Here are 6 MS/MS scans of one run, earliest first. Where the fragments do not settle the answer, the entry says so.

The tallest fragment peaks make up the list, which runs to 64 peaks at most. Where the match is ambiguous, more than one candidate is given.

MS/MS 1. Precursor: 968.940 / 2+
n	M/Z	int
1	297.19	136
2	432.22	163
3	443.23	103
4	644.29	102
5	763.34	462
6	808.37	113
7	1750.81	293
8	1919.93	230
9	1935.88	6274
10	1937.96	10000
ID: NAPAKPNDYSAYPDAEGR via the M+1 peak
P(correct): 25%
Runners-up: N(+0.98)APAKPNDYSAYPDAEGR, probability 15%
Fragment assignments under the best match: [(432.22, "y4"), (644.29, "y6"), (1750.81, "y16"), (1935.88, "precursor")]

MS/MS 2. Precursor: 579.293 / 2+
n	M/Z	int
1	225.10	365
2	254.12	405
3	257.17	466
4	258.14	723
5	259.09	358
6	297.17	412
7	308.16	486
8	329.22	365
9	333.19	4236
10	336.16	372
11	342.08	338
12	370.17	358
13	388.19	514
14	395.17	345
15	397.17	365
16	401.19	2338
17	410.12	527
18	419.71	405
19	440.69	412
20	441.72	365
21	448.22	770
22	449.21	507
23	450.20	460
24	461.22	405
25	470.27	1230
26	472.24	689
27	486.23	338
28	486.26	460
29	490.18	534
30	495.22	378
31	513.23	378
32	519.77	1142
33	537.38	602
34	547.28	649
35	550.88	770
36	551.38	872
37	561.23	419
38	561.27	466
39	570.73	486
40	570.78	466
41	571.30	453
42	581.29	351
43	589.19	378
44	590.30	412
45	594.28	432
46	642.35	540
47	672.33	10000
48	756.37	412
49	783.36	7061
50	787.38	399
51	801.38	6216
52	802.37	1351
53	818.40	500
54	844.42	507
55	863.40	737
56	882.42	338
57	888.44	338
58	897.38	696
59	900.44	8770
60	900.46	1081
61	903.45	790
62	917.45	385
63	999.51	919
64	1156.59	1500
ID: TGVVEQ(-17.03)IDGTR
P(correct): 70%
Fragment assignments: [(258.14, "b3"), (333.19, "y3"), (401.19, "y7^2"), (441.72, "y8-H2O^2"), (448.22, "y4"), (486.26, "b5"), (519.77, "y10-H2O^2"), (570.78, "precursor-NH3^2"), (672.33, "y6"), (783.36, "y7-H2O"), (801.38, "y7"), (882.42, "b9"), (900.44, "y8"), (999.51, "y9")]

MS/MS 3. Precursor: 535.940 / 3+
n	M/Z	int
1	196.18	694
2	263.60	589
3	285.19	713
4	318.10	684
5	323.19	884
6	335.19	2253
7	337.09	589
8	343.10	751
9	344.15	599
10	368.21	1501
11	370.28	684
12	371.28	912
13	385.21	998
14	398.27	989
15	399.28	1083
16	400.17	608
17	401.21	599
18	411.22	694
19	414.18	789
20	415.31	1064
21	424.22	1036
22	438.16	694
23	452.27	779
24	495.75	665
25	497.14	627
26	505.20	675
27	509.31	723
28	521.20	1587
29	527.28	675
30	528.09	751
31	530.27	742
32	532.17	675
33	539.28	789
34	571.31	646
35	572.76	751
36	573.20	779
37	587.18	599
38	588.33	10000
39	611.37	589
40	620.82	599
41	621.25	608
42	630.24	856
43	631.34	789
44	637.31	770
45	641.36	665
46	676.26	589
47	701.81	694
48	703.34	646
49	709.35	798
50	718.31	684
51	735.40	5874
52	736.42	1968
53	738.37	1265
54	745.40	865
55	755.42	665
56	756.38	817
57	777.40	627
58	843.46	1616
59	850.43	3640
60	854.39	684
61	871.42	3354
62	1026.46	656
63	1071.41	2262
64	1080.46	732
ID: KLGVQDDDFGT(-18.01)ISTK
P(correct): 80%
Fragment assignments: [(335.19, "y3"), (368.21, "y7^2"), (370.28, "a4"), (385.21, "internal T(-18.01)IST"), (398.27, "b4"), (401.21, "internal FGT(-18.01)I"), (509.31, "b5-NH3"), (530.27, "precursor-NH3^3"), (571.31, "y6-NH3"), (588.33, "y6"), (641.36, "b6"), (735.40, "y7"), (738.37, "b7-H2O"), (756.38, "b7"), (850.43, "y8"), (854.39, "b8-NH3"), (871.42, "b8"), (1080.46, "y10")]

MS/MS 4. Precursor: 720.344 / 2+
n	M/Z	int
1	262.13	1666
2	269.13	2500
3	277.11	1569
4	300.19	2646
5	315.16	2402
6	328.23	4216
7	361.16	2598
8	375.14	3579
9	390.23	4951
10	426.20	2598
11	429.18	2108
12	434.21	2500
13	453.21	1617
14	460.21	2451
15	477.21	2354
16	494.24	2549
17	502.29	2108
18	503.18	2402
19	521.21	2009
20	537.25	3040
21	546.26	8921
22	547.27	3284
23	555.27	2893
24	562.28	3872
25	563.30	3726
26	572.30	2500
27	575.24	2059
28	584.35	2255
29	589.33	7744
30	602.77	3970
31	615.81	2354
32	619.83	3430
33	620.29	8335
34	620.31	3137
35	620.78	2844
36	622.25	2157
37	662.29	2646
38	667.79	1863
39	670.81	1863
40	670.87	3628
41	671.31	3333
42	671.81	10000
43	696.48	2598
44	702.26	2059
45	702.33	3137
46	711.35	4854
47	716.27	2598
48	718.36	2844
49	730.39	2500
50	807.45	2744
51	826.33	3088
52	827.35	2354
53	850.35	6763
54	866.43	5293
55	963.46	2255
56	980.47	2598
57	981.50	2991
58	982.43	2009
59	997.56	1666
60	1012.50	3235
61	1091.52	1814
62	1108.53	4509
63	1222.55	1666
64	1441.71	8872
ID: VTMQDFEQAKDK
P(correct): 99%
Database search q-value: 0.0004
Fragment assignments: [(262.13, "y2"), (390.23, "y3"), (460.21, "b4"), (546.26, "y9-NH3^2"), (572.30, "y5-NH3"), (575.24, "b5"), (589.33, "y5"), (620.29, "y10^2"), (662.29, "y11-NH3^2"), (670.81, "y11^2"), (711.35, "precursor-H2O^2"), (718.36, "y6"), (963.46, "y8-NH3"), (980.47, "y8"), (1091.52, "y9-NH3"), (1108.53, "y9"), (1222.55, "y10-NH3")]

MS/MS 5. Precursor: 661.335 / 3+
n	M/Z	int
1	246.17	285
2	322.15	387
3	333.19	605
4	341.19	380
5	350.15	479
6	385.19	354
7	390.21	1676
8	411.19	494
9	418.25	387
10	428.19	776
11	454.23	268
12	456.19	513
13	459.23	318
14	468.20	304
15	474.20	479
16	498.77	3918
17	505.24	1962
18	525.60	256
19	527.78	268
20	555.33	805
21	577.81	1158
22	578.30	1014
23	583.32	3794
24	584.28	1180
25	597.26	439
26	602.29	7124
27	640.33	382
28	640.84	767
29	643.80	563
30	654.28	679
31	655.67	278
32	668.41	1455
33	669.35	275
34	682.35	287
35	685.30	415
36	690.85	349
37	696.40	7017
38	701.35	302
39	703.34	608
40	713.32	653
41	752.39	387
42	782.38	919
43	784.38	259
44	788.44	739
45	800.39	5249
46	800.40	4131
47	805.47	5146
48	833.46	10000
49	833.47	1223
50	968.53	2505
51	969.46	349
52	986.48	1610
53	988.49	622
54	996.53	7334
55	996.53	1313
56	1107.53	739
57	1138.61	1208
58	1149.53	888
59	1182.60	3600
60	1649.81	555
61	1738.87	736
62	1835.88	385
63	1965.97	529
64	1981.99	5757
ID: SRPIELHYWPTPN(+0.98)GWK
P(correct): 99%
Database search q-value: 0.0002
Fragment assignments: [(322.15, "internal YW-CO"), (333.19, "y2"), (341.19, "b3"), (350.15, "internal YW"), (385.19, "internal WPT"), (390.21, "y3"), (498.77, "b8^2"), (505.24, "y4"), (583.32, "b5"), (602.29, "y5"), (640.33, "b10^2"), (643.80, "y10^2"), (654.28, "internal PTPN(+0.98)GW"), (668.41, "a6"), (682.35, "b11-NH3^2"), (690.85, "b11^2"), (696.40, "b6"), (703.34, "y6"), (782.38, "y7-H2O"), (800.40, "y7"), (805.47, "a7"), (833.46, "b7"), (968.53, "a8"), (969.46, "y8-NH3"), (986.48, "y8"), (996.53, "b8"), (1149.53, "y9"), (1182.60, "b9"), (1649.81, "b14"), (1738.87, "y14"), (1835.88, "b15"), (1981.99, "precursor")]

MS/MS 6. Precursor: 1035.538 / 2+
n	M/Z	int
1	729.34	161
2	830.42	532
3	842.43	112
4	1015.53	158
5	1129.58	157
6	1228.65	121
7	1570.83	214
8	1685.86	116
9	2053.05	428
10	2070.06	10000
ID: DAVVDTAGIVNGKPGEIVC(+57.02)R
P(correct): 90%
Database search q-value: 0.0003
Fragment assignments: [(729.34, "b8"), (830.42, "y7"), (842.43, "b9"), (1015.53, "y9"), (1129.58, "y10"), (1228.65, "y11"), (1570.83, "y15"), (1685.86, "y16"), (2070.06, "precursor")]

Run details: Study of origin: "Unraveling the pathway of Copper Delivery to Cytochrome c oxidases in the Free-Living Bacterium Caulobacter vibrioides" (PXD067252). Sample species: Caulobacter vibrioides NA1000. Peptides were generated by digestion with trypsin. The mass spectrometer was timsTOF Pro.